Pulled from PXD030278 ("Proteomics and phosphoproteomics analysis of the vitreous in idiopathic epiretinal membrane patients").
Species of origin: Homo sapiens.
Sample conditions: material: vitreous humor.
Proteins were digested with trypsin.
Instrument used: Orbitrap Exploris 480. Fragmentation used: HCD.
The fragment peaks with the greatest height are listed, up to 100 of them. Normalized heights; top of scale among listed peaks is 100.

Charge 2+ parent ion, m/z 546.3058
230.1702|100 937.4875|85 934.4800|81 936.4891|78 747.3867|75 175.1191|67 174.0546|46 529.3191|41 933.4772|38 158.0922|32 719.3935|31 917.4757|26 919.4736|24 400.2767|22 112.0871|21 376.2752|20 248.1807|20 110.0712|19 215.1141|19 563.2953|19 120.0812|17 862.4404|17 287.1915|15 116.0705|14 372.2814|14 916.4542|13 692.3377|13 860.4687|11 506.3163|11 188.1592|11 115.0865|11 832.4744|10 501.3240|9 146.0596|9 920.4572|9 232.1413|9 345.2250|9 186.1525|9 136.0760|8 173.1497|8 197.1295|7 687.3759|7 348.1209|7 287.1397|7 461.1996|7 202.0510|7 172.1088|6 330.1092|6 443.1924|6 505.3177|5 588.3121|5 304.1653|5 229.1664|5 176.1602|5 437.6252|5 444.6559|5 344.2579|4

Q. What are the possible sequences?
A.
1) [+229.1629]-GLEW[+31.9898]IGR (confidence 0.85)
2) something unlisted (confidence 0.15)

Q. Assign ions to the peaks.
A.
175.1191,y1
232.1413,y2
345.2250,y3
563.2953,y4
692.3377,y5
287.1915,b1
400.2767,b2
529.3191,b3
747.3867,b4
860.4687,b5
158.0922,y1-NH3
215.1141,y2-NH3
372.2814,a2
501.3240,a3
719.3935,a4
832.4744,a5
112.0871,immonium R-NH3
230.1702,tag ion

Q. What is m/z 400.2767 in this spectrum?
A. m/z: 400.2767 | Ion: b2 | Description: the first 2 residues (GL), charge 1+